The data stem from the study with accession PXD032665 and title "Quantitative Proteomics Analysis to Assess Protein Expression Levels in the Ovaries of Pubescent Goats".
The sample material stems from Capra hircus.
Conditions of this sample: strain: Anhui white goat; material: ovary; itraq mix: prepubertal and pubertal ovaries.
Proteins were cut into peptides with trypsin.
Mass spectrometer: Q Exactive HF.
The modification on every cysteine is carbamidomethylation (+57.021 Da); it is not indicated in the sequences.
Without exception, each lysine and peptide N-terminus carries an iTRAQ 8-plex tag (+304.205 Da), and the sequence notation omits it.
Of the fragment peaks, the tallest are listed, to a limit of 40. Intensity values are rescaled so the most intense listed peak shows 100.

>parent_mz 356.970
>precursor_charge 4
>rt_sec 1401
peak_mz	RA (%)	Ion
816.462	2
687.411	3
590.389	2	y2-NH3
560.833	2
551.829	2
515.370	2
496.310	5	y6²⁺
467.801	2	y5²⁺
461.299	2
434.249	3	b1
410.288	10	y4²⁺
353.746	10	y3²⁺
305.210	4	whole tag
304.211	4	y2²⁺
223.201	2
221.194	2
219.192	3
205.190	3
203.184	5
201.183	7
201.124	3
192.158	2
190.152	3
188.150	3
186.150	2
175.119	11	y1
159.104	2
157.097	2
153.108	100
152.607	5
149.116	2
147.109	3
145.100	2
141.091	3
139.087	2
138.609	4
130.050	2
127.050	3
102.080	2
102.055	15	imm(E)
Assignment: EGDIVKR (very strong)
Mods: only the fixed ones
Calculated monoisotopic mass: 1423.8608 Da